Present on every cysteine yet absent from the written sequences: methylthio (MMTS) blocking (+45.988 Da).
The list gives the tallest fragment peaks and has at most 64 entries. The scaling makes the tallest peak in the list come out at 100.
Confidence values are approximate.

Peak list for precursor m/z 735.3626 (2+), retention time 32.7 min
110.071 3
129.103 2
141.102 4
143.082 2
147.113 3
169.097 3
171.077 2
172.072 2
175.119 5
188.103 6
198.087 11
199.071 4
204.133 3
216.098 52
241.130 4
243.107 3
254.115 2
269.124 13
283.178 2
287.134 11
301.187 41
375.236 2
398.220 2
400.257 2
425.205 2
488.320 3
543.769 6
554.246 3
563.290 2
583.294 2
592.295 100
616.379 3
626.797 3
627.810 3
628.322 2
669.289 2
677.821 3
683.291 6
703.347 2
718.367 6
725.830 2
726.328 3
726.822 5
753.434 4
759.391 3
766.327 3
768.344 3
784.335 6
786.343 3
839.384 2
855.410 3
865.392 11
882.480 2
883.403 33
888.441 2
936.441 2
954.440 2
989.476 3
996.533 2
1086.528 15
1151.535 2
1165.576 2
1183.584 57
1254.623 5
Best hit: NTAPPTEEETVPGK
Estimated probability: 99%
Not ruled out: none in contention
Mods: none; Formula: C62H100N16O25; Monoisotopic mass: 1468.7046 Da; Cleavages seen: 9 of 13
Peak labels:
147.113 → y1+
204.133 → y2+
301.187 → y3+
400.257 → y4+
759.391 → y7+
989.476 → y9+
1086.528 → y10+
543.769 → y10++
1183.584 → y11+
592.295 → y11++
1254.623 → y12+
627.810 → y12++
216.098 → b2+
287.134 → b3+
129.103 → y1-H2O+
283.178 → y3-H2O+
1165.576 → y11-H2O+
583.294 → y11-H2O++
198.087 → b2-H2O+
199.071 → b2-NH3+
269.124 → b3-H2O+
188.103 → a2+
141.102 → AP-CO internal
169.097 → AP internal
425.205 → PPTE internal
554.246 → PPTEE internal
683.291 → PPTEEE internal

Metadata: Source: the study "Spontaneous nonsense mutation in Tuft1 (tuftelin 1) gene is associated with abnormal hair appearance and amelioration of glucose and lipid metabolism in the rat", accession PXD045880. Sample species: Rattus norvegicus. Recorded for this sample: strain: BXH6 recombinant inbred; material: liver; genotype: wild type. The proteins underwent trypsin digestion. Fragmentation was carried out by HCD, with Orbitrap Exploris 480 as the instrument.